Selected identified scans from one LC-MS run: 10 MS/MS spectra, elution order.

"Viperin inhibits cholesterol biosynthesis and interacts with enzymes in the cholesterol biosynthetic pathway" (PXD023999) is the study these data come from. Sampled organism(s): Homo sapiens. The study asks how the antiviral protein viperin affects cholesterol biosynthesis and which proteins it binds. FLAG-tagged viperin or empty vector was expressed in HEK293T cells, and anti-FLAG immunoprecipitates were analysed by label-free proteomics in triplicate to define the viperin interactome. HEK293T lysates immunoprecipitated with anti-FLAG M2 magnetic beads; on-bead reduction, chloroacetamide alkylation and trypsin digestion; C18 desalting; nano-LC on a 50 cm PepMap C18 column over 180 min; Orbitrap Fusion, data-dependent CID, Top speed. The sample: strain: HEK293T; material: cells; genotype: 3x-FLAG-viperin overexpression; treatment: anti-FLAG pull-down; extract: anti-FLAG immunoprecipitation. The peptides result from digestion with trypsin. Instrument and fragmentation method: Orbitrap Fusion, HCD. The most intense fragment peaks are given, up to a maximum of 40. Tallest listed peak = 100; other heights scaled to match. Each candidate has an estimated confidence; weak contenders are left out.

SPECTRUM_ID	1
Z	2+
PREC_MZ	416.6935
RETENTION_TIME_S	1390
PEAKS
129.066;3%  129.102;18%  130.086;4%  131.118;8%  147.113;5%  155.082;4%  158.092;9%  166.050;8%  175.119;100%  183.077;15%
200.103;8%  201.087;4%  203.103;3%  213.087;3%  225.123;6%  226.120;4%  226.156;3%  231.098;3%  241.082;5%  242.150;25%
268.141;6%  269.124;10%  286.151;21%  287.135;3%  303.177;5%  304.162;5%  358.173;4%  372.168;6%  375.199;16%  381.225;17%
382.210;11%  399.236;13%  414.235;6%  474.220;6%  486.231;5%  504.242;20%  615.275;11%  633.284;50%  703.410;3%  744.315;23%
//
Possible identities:
1) AQEEAER [99%]
Annotation:
- 175.119: y1
- 304.162: y2
- 375.199: y3
- 504.242: y4
- 633.284: y5
- 200.103: b2
- 158.092: y1-NH3
- 286.151: y2-H2O
- 287.135: y2-NH3
- 358.173: y3-NH3
- 486.231: y4-H2O
- 615.275: y5-H2O
- 744.315: y6-NH3
- 372.168: y6-H2O 2+
- 183.077: b2-NH3
- 201.087: internal EA

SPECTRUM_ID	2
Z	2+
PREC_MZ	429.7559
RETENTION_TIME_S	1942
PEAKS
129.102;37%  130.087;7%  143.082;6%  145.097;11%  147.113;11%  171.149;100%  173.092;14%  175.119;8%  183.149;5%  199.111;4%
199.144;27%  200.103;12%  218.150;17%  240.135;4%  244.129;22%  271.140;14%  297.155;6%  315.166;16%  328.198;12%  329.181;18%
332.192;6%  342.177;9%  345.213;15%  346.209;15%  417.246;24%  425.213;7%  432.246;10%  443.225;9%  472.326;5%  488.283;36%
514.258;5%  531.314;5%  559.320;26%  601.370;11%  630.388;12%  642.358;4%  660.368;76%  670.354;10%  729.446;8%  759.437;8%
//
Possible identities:
1) VVTAAAQAK [99%]
Annotation:
- 147.113: y1
- 218.150: y2
- 346.209: y3
- 417.246: y4
- 488.283: y5
- 559.320: y6
- 660.368: y7
- 759.437: y8
- 199.144: b2
- 129.102: y1-H2O
- 130.087: y1-NH3
- 328.198: y3-H2O
- 329.181: y3-NH3
- 642.358: y7-H2O
- 171.149: a2
- 143.082: internal AA
- 145.097: internal TA-CO
- 173.092: internal TA
- 200.103: internal AQ
- 244.129: internal TAA
- 271.140: internal AAQ
- 315.166: internal TAAA
- 342.177: internal AAAQ
Looks chimeric with: KVVVSPTK, charge 2, m/z 429.28; its peaks: y3 345.213, y4 432.246, y5 531.314, y7 729.446

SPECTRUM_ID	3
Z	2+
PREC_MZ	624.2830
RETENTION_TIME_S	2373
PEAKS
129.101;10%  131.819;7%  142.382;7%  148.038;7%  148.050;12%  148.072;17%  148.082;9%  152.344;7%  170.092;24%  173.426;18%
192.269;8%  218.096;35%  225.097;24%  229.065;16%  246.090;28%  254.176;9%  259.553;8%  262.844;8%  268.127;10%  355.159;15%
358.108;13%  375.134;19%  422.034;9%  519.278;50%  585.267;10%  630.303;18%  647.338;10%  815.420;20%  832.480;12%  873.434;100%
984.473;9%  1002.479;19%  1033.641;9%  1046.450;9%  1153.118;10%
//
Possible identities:
1) NMEPEQPSTSK [90%]
Annotation:
- 519.278: y5
- 647.338: y6
- 873.434: y8
- 1002.479: y9
- 246.090: b2
- 375.134: b3
- 129.101: y1-H2O
- 984.473: y9-H2O
- 229.065: b2-NH3
- 358.108: b3-NH3
- 218.096: a2

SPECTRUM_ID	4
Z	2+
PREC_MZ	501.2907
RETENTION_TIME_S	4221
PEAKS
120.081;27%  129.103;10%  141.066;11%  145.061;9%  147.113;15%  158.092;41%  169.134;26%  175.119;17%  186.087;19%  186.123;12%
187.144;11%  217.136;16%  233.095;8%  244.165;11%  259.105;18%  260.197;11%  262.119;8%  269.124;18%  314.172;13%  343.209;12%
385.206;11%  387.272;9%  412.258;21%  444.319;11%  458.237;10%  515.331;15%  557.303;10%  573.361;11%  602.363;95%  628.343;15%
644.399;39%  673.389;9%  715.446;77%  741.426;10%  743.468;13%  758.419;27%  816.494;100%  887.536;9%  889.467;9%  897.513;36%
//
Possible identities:
1) NATLSQVLR [99%]
Annotation:
- 175.119: y1
- 387.272: y3
- 515.331: y4
- 602.363: y5
- 715.446: y6
- 816.494: y7
- 887.536: y8
- 186.087: b2
- 269.124: b3-H2O
- 158.092: a2
Looks chimeric with: SGNVAELALK, charge 2, m/z 501.29; its peaks: b2 145.061, y1 147.113, b3 259.105, y2 260.197, y4 444.319, y5 573.361, y6 644.399, y7 743.468

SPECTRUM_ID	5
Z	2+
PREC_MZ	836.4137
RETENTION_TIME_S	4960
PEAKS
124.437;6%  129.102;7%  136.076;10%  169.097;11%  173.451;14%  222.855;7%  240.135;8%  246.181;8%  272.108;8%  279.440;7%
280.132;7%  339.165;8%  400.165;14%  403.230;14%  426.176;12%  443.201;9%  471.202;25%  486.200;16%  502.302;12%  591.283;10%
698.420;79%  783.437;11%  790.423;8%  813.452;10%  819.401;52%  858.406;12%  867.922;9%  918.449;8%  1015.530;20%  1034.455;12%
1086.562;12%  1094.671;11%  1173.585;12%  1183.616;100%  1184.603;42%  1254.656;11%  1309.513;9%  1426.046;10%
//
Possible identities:
1) GMGTAAPAAMDPVVGQAK [90%]
Annotation:
- 403.230: y4
- 502.302: y5
- 698.420: y7
- 813.452: y8
- 1015.530: y10
- 1086.562: y11
- 1183.616: y12
- 1254.656: y13
- 129.102: y1-H2O
- 400.165: b5-H2O
- 471.202: b6-H2O
- 169.097: internal AP
- 240.135: internal AAP
- 443.201: internal MDPV
- 486.200: internal PAAMD

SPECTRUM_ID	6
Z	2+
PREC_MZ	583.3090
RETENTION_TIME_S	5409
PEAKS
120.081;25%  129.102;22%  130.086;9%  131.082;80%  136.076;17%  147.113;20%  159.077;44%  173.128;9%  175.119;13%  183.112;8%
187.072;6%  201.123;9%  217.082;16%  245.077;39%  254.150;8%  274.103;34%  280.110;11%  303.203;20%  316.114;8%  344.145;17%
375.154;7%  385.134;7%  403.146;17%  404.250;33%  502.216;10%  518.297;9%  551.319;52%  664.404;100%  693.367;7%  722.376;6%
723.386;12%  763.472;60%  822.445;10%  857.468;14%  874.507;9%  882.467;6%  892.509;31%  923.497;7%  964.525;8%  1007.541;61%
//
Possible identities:
1) SADEVLFTGVK [99%]
Annotation:
- 147.113: y1
- 303.203: y3
- 404.250: y4
- 551.319: y5
- 664.404: y6
- 763.472: y7
- 892.509: y8
- 1007.541: y9
- 159.077: b2
- 274.103: b3
- 403.146: b4
- 502.216: b5
- 129.102: y1-H2O
- 130.086: y1-NH3
- 874.507: y8-H2O
- 385.134: b4-H2O
- 131.082: a2
- 375.154: a4
- 187.072: internal AD
- 217.082: internal DE-CO
- 245.077: internal DE
- 316.114: internal ADE
- 344.145: internal DEV
- 120.081: Imm-F

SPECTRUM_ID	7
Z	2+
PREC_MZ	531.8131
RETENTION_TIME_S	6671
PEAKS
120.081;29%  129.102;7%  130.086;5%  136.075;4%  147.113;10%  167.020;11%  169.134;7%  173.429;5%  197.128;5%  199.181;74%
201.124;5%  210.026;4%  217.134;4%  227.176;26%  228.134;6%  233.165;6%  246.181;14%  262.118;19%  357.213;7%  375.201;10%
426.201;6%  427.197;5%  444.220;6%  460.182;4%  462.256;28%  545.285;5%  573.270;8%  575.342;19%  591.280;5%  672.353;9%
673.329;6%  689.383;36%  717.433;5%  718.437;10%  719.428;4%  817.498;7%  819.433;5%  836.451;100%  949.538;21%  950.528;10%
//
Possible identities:
1) LLFNLSEVK [99%]
Annotation:
- 147.113: y1
- 246.181: y2
- 462.256: y4
- 575.342: y5
- 689.383: y6
- 836.451: y7
- 949.538: y8
- 227.176: b2
- 129.102: y1-H2O
- 130.086: y1-NH3
- 357.213: y3-H2O
- 672.353: y6-NH3
- 819.433: y7-NH3
- 199.181: a2
- 201.124: internal LS
- 228.134: internal NL
- 262.118: internal FN
- 375.201: internal LFN
- 120.081: Imm-F

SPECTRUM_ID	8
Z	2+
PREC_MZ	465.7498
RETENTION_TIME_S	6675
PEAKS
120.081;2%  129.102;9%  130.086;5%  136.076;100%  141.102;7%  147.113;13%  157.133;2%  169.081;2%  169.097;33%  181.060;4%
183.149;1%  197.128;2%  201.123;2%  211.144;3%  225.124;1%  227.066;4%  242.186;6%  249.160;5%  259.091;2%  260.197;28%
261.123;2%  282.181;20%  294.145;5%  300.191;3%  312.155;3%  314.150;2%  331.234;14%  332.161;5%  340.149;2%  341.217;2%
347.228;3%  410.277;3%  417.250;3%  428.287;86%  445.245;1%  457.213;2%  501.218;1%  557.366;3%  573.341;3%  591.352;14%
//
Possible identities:
1) [Gln->pyro-Glu]-QDLYPALK [99%]
Annotation:
- 147.113: y1
- 260.197: y2
- 331.234: y3
- 428.287: y4
- 591.352: y5
- 227.066: b2
- 340.149: b3
- 129.102: y1-H2O
- 130.086: y1-NH3
- 242.186: y2-H2O
- 410.277: y4-H2O
- 312.155: a3
- 141.102: internal PA-CO
- 169.097: internal PA
- 261.123: internal YP
- 282.181: internal PAL
- 332.161: internal YPA
- 445.245: internal LYPA
- 136.076: Imm-Y

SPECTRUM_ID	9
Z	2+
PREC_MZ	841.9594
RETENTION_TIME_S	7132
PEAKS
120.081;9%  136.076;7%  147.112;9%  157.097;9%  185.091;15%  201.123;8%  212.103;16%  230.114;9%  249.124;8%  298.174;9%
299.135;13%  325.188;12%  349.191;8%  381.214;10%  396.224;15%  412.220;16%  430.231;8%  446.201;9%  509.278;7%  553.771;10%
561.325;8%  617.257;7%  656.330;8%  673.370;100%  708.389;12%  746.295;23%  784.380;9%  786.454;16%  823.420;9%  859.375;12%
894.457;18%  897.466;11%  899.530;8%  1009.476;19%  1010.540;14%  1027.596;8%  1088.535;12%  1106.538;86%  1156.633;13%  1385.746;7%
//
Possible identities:
1) SPLTQEQLIPNLAMK [99%]
Annotation:
- 147.112: y1
- 349.191: y3
- 673.370: y6
- 786.454: y7
- 899.530: y8
- 1027.596: y9
- 1156.633: y10
- 1385.746: y12
- 185.091: b2
- 298.174: b3
- 656.330: b6
- 784.380: b7
- 897.466: b8
- 1010.540: b9
- 381.214: b4-H2O
- 509.278: b5-H2O
- 157.097: a2
- 212.103: internal PN
- 230.114: internal TQ
- 325.188: internal IPN
- 396.224: internal PNLA

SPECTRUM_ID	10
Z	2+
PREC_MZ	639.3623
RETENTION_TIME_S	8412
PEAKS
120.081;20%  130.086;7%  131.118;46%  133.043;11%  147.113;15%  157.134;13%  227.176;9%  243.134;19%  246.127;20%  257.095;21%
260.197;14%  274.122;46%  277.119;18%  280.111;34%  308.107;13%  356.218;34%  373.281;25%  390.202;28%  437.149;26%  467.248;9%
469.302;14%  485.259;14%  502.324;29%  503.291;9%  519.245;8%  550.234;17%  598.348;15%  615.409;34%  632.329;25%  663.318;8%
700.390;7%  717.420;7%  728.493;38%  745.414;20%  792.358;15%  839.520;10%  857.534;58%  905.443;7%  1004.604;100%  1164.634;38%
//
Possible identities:
1) IC[Carbamidomethyl]FELLELLK [99%]
Annotation:
- 147.113: y1
- 260.197: y2
- 373.281: y3
- 502.324: y4
- 615.409: y5
- 728.493: y6
- 857.534: y7
- 1004.604: y8
- 1164.634: y9
- 274.122: b2
- 550.234: b4
- 663.318: b5
- 905.443: b7
- 130.086: y1-NH3
- 839.520: y7-H2O
- 246.127: a2
- 227.176: internal LL
- 243.134: internal EL
- 277.119: internal FE
- 280.111: internal C[Carbamidomethyl]F-CO
- 308.107: internal C[Carbamidomethyl]F
- 356.218: internal ELL
- 390.202: internal FEL
- 437.149: internal C[Carbamidomethyl]FE
- 469.302: internal LLEL
- 485.259: internal ELLE
- 120.081: Imm-F
- 133.043: Imm-C(cam)